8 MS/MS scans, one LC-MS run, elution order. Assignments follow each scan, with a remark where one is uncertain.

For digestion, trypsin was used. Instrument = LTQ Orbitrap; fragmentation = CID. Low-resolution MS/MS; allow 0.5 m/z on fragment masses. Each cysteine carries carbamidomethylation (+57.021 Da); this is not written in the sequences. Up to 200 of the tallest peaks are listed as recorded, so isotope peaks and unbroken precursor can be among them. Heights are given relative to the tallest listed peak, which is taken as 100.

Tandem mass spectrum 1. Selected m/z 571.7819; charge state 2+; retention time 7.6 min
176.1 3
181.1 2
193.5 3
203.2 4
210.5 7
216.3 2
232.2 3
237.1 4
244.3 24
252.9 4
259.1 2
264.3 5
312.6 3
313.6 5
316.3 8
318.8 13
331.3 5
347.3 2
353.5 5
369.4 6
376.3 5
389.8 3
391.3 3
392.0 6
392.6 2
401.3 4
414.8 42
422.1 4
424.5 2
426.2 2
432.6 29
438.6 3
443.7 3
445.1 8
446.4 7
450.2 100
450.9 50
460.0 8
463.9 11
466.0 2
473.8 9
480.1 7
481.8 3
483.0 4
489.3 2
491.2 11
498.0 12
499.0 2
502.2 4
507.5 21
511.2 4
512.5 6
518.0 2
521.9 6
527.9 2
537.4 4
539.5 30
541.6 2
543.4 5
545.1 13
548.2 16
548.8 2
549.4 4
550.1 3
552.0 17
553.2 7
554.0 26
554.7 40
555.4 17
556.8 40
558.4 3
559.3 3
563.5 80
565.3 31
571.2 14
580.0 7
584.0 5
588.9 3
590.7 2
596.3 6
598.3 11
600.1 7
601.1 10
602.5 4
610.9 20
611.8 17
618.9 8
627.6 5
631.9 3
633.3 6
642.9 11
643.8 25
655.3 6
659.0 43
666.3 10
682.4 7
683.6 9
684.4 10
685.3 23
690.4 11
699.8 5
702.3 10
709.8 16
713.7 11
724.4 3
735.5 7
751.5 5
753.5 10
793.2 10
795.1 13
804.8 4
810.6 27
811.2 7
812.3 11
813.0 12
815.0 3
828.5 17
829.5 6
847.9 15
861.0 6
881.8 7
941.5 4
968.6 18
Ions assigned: nothing assigned
Putative peptide: unknown

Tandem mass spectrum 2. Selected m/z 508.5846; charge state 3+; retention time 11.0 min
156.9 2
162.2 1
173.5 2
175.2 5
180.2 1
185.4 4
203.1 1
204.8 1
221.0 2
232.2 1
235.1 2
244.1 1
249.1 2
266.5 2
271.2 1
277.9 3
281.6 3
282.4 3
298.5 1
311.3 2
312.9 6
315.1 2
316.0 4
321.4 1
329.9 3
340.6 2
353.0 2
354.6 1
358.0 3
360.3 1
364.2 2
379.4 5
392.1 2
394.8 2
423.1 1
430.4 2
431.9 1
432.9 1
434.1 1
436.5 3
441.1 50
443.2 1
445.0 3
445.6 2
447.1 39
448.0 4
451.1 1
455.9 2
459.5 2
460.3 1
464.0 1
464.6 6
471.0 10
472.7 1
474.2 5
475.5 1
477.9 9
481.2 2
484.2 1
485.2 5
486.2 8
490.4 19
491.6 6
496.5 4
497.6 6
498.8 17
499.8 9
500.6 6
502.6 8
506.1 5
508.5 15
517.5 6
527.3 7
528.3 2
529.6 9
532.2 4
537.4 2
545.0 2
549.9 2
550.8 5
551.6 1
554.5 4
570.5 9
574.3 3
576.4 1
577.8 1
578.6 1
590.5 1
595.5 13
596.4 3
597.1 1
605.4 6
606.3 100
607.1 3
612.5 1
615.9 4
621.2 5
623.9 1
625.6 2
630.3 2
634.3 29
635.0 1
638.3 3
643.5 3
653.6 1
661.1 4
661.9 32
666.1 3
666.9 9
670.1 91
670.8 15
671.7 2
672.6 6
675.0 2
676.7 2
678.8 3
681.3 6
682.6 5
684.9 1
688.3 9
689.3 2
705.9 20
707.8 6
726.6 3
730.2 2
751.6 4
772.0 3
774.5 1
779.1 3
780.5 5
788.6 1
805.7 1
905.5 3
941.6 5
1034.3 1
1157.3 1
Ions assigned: nothing assigned
Putative peptide: unknown

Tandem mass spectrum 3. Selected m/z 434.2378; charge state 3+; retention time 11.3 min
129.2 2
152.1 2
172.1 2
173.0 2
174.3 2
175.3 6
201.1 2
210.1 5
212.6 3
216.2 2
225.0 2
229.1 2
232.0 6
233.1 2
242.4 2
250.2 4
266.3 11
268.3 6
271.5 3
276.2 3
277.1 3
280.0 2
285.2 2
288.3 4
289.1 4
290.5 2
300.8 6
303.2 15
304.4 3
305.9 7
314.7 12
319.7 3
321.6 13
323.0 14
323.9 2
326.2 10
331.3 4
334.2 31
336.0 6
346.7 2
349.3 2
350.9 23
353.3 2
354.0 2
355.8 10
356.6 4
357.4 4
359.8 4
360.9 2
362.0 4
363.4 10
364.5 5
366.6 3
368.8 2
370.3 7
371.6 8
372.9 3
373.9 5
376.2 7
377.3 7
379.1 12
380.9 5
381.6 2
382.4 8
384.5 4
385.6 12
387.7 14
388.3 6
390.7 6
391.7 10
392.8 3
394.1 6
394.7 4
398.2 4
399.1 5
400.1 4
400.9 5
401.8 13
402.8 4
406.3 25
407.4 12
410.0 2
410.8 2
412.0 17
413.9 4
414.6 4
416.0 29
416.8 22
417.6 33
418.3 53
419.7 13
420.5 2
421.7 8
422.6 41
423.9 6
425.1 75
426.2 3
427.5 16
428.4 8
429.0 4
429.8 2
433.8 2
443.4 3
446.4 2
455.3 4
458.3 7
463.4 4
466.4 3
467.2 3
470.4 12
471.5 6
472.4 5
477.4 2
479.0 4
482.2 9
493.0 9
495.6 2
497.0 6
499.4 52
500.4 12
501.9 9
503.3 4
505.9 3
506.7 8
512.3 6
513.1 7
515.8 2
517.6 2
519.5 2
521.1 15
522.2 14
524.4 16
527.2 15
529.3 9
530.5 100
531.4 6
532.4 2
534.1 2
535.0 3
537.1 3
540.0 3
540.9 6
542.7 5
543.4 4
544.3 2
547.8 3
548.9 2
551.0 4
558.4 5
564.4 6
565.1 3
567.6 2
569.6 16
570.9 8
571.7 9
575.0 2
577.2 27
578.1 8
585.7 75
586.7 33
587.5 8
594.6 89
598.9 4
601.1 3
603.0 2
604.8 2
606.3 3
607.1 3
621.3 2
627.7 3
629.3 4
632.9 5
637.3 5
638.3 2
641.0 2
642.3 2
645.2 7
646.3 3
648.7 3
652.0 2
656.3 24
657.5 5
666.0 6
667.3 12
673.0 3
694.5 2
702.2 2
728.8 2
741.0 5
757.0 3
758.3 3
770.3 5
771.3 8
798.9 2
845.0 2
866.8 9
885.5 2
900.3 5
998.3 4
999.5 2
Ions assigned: nothing assigned
Putative peptide: unidentified

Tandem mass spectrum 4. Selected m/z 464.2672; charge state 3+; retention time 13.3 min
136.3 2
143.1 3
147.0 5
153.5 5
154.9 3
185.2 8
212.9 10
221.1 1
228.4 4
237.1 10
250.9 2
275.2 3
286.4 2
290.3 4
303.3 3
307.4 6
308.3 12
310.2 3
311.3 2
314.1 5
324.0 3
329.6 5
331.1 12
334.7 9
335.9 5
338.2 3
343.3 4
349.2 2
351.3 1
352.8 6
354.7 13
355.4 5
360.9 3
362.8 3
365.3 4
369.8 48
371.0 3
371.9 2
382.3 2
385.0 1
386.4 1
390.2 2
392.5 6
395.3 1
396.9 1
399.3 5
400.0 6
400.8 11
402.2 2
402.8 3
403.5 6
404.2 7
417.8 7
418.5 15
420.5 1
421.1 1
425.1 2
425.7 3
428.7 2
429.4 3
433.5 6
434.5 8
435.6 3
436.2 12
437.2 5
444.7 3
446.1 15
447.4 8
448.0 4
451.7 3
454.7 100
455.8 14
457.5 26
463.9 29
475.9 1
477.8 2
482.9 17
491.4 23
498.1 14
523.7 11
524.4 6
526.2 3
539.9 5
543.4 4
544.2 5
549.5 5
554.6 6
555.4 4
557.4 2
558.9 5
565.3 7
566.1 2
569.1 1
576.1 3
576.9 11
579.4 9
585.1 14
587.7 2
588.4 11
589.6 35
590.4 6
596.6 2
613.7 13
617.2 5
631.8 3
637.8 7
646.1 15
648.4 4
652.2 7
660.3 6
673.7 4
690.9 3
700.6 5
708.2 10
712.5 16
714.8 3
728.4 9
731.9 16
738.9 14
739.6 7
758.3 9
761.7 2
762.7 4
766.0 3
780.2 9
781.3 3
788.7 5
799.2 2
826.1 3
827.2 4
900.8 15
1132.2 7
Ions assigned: nothing assigned
Putative peptide: no reliable match

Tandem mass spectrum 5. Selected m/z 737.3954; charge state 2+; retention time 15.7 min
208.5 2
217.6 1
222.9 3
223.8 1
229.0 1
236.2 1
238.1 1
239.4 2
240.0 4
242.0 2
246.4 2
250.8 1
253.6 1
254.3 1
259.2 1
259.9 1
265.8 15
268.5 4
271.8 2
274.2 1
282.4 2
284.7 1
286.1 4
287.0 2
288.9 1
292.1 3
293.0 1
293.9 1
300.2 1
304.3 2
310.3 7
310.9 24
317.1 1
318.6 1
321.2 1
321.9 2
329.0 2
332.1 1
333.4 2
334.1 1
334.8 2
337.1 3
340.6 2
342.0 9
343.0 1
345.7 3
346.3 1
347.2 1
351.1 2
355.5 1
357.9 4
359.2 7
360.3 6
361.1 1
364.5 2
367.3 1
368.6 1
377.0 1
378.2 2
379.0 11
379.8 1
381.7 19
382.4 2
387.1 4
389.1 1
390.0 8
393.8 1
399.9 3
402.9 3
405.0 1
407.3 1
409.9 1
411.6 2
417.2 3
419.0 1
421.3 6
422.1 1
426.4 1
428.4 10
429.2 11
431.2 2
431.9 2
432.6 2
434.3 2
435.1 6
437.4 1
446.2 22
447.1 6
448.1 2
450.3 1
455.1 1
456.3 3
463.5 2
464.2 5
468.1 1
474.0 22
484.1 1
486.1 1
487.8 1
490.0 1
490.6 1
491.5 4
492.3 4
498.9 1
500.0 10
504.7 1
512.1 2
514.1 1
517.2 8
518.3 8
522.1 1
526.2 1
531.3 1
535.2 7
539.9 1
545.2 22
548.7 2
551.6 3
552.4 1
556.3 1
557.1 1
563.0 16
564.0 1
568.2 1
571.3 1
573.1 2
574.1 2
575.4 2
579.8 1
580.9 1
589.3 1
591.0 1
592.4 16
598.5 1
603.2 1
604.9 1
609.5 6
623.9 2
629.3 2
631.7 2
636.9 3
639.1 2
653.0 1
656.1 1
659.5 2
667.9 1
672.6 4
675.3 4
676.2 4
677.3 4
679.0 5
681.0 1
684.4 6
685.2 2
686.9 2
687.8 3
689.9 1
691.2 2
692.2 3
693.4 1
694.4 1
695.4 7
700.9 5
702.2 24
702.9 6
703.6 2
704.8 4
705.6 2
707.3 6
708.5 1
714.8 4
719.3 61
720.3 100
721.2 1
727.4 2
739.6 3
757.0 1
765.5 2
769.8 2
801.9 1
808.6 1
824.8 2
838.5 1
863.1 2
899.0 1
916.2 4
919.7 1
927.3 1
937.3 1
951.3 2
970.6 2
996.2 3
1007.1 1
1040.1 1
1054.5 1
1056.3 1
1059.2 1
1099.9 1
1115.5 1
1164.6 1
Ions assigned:
- 359.2: b4
- 446.2: a5
- 456.3: b5-18
- 474.0: b5
- 545.2: a6
Putative peptide: TGISDVPPGLAGHPR (prob. 0.70)

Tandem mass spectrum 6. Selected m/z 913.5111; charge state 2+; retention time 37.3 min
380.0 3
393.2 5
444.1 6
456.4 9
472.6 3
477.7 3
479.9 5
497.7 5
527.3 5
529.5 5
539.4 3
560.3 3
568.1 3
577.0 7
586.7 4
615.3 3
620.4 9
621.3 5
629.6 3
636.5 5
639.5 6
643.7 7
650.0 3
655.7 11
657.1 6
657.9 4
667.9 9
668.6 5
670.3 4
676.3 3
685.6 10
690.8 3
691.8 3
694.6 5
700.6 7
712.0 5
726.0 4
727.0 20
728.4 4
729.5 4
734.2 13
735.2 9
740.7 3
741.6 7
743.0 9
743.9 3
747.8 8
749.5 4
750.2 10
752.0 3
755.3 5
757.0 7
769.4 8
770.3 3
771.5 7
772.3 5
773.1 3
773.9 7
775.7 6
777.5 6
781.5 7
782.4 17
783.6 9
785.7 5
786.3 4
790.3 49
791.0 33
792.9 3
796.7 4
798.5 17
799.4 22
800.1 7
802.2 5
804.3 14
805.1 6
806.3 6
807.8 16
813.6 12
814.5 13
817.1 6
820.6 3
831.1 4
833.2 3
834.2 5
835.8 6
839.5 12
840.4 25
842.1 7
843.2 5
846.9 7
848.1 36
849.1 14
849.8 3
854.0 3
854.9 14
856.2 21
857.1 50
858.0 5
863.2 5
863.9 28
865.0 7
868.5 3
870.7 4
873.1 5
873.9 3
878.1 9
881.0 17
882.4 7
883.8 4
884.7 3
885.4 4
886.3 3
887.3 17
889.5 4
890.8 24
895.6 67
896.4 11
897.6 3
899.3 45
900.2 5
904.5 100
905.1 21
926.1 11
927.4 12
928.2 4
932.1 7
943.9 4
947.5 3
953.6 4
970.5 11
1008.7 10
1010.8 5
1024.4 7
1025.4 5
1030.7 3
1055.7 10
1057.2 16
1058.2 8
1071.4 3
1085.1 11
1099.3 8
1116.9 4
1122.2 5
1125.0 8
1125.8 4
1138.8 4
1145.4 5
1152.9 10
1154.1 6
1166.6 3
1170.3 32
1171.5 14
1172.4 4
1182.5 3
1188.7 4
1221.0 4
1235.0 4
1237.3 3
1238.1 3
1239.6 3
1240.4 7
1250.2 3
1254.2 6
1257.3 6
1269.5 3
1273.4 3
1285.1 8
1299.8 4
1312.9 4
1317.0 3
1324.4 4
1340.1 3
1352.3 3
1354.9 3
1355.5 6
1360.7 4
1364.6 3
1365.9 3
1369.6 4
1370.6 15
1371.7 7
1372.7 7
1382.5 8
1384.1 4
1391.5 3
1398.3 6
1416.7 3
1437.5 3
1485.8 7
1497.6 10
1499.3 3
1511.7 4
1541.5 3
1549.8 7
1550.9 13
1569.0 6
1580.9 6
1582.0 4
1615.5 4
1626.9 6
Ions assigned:
- 456.4: b5
- 685.6: y6
- 791.0: b17^2
- 798.5: y7
- 878.1: y18^2
- 904.5: p-18^2
- 1008.7: y10-17
- 1370.6: y14
- 1371.7: y14 M+1
- 1580.9: b17
- 1582.0: b17 M+1
Putative peptide: AVDIGCGAGVGAILIGRAR (prob. 0.75)

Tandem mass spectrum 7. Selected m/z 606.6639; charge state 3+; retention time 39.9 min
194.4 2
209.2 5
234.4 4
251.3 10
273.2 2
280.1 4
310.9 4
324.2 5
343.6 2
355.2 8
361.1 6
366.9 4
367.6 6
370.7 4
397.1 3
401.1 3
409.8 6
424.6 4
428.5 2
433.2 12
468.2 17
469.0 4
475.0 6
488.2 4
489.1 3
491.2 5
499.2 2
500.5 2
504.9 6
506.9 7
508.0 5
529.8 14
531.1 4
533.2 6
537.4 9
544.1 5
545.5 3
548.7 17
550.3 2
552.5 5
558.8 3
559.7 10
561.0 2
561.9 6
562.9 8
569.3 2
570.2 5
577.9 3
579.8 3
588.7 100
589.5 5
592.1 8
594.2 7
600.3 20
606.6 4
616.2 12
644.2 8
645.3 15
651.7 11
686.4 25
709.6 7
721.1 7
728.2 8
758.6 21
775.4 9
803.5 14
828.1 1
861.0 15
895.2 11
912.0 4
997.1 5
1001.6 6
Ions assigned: nothing assigned
Putative peptide: no confident match

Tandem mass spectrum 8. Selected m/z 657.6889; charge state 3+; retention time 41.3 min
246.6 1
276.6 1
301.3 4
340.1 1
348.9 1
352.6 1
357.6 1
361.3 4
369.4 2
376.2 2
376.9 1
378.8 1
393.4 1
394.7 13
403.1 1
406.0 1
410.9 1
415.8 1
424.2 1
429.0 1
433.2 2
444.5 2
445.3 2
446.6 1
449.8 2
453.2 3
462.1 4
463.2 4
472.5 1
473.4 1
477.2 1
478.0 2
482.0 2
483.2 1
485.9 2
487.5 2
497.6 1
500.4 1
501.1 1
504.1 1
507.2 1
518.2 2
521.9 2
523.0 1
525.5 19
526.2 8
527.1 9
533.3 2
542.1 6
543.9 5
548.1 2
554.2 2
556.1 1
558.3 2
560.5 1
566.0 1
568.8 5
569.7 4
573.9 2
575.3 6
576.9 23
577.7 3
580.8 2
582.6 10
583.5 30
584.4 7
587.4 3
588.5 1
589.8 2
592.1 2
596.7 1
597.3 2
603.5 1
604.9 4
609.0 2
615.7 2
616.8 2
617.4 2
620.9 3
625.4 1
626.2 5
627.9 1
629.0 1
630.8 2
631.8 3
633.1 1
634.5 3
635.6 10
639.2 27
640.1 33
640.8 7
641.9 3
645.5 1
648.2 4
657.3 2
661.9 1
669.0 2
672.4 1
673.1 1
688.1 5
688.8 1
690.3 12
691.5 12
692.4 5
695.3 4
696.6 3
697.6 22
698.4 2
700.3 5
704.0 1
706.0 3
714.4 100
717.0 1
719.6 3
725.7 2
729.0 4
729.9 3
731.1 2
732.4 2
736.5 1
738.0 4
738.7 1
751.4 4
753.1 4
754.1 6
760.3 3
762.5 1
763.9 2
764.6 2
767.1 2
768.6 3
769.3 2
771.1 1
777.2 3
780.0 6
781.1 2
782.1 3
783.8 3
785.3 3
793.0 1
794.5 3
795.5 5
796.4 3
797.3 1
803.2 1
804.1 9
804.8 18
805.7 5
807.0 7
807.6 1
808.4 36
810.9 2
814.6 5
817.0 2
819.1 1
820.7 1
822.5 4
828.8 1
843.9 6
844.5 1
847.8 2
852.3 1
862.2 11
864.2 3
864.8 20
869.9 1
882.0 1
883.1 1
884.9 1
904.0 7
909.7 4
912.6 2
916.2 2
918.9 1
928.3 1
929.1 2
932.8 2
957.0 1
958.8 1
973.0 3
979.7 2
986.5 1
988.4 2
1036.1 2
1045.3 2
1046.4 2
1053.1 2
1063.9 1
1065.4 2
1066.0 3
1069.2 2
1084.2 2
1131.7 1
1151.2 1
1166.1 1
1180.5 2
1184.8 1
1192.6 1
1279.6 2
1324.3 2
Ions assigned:
- 582.6: b11-17^2
- 640.1: b12^2
- 690.3: b13^2
- 763.9: y14^2
- 804.1: b15-18^2
- 804.8: b15-17^2
- 1279.6: b12
Putative peptide: [Acetyl]-MALSRAARLAPVVDMAEK (prob. 0.25)